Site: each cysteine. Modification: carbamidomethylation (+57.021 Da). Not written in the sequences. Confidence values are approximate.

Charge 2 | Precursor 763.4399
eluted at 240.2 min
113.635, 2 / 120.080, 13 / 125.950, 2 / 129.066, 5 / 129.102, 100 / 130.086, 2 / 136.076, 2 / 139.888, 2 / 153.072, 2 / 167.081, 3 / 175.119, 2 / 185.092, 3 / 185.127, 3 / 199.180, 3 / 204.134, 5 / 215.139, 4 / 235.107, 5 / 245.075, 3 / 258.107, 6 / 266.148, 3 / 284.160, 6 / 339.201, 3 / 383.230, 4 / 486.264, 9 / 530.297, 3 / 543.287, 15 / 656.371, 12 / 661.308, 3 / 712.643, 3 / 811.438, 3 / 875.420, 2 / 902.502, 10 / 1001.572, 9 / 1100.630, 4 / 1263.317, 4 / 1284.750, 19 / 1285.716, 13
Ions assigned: y2 at 204.134, y6 at 486.264, y7 at 543.287, y8 at 656.371, y10 at 902.502, y11 at 1001.572, y12 at 1100.630, b3 at 339.201, y1-H2O at 129.102, y1-NH3 at 130.086, int. PSV-H2O at 266.148, int. PSV at 284.160, int. PSVV at 383.230, int. PSVVF at 530.297, imm. F at 120.080
Suggested sequence: [Acetyl]-AKPSVVFVLGGPGAGK (0.99)
Modified residues: acetylation on the N-terminus; Theoretical neutral mass: 1524.8664 Da; Bond coverage: 8 of 15; Protein match: UMP-CMP kinase (TRIADDRAFT_24660, B3RTI6); Neutral mass: 1524.865 Da

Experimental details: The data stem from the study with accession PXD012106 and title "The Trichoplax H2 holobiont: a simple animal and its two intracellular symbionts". Organism of origin: Trichoplax sp. H2. Sample conditions: material: whole animals. Digestion: trypsin. The mass spectrometer used was Q Exactive, with HCD as the fragmentation method.